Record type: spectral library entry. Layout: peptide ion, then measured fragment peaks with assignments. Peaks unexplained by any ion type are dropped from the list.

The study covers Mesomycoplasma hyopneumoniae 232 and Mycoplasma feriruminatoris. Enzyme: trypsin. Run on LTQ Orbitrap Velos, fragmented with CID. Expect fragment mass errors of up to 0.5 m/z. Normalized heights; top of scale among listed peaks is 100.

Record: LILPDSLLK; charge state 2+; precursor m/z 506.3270
picco 899.56 int. 1 (y8 isotope)
picco 898.56 int. 2 (y8)
picco 786.44 int. 24 (y7 isotope)
picco 785.47 int. 100 (y7)
picco 673.35 int. 18 (y6 isotope)
picco 672.36 int. 94 (y6)
picco 460.31 int. 3 (y4)
picco 393.26 int. 37 (y7(2+))
picco 340.19 int. 14 (b3)
picco 227.09 int. 40 (b2)
picco 199.07 int. 30 (a2)
Confidence: 0.99

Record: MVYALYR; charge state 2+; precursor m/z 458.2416
picco 785.45 int. 2 (y6 isotope)
picco 784.44 int. 7 (y6)
picco 686.34 int. 18 (y5 isotope)
picco 685.37 int. 100 (y5)
picco 578.25 int. 3 (b5)
picco 523.28 int. 2 (y4 isotope)
picco 522.30 int. 16 (y4)
picco 465.18 int. 1 (b4)
picco 394.16 int. 7 (b3)
picco 343.16 int. 4 (y5(2+))
picco 338.15 int. 7 (y2)
picco 231.03 int. 19 (b2)
picco 203.06 int. 25 (a2)
picco 175.12 int. 1 (y1)
picco 157.99 int. 6 (y1-NH3)
Confidence: 0.99

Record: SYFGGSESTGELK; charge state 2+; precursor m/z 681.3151
picco 1112.56 int. 18 (y11 isotope)
picco 1111.59 int. 31 (y11)
picco 1102.58 int. 3 (b11)
picco 1093.65 int. 2 (y11-H2O)
picco 1084.55 int. 2 (b11-H2O)
picco 965.49 int. 19 (y10 isotope)
picco 964.51 int. 58 (y10)
picco 946.47 int. 5 (y10-H2O)
picco 908.45 int. 6 (y9 isotope)
picco 907.49 int. 29 (y9)
picco 889.51 int. 2 (y9-H2O)
picco 851.59 int. 4 (y8 isotope)
picco 850.46 int. 14 (y8)
picco 815.31 int. 2 (b8)
picco 797.42 int. 4 (b8-H2O)
picco 764.45 int. 4 (y7 isotope)
picco 763.43 int. 14 (y7)
picco 728.47 int. 2 (b7)
picco 710.40 int. 3 (b7-H2O)
picco 635.39 int. 4 (y6 isotope)
picco 634.39 int. 17 (y6)
picco 599.33 int. 2 (b6)
picco 581.26 int. 4 (b6-H2O)
picco 556.42 int. 100 (y11(2+))
picco 548.34 int. 4 (y5 isotope)
picco 547.42 int. 27 (y5)
picco 512.38 int. 2 (b5)
picco 494.32 int. 2 (b5-H2O)
picco 455.28 int. 5 (b4)
picco 446.32 int. 4 (y4)
picco 398.18 int. 7 (b3)
picco 380.20 int. 2 (b3-H2O)
picco 260.21 int. 5 (y2)
picco 251.07 int. 9 (b2)
picco 223.11 int. 16 (a2)
Confidence: 0.99

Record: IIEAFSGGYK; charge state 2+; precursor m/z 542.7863
picco 971.47 int. 5 (y9)
picco 859.34 int. 35 (y8 isotope)
picco 858.37 int. 100 (y8)
picco 840.34 int. 4 (y8-H2O)
picco 730.33 int. 6 (y7 isotope)
picco 729.33 int. 20 (y7)
picco 659.29 int. 4 (y6 isotope)
picco 658.28 int. 14 (y6)
picco 512.25 int. 3 (y5 isotope)
picco 511.20 int. 10 (y5)
picco 486.34 int. 5 (y9(2+))
picco 429.58 int. 11 (y8(2+))
picco 428.29 int. 1 (b4 isotope)
picco 427.21 int. 5 (b4)
picco 424.14 int. 3 (y4)
picco 356.19 int. 5 (b3)
picco 227.08 int. 23 (b2)
picco 199.10 int. 21 (a2)
Confidence: 0.99

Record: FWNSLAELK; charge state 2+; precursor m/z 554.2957
picco 960.55 int. 5 (y8)
picco 848.49 int. 2 (b7)
picco 831.44 int. 4 (b7-NH3)
picco 775.43 int. 33 (y7 isotope)
picco 774.45 int. 100 (y7)
picco 758.42 int. 3 (y7-NH3 isotope)
picco 757.45 int. 10 (y7-NH3)
picco 661.39 int. 7 (y6 isotope)
picco 660.38 int. 24 (y6)
picco 648.38 int. 2 (b5)
picco 630.34 int. 2 (b5-H2O)
picco 574.36 int. 2 (y5 isotope)
picco 573.43 int. 7 (y5)
picco 480.72 int. 3 (y8(2+))
picco 461.35 int. 2 (y4 isotope)
picco 460.20 int. 11 (y4)
picco 448.11 int. 6 (b3)
picco 389.19 int. 3 (y3)
picco 371.22 int. 4 (y3-H2O)
picco 334.12 int. 33 (b2)
picco 306.10 int. 21 (a2)
picco 260.16 int. 5 (y2)
Confidence: 0.99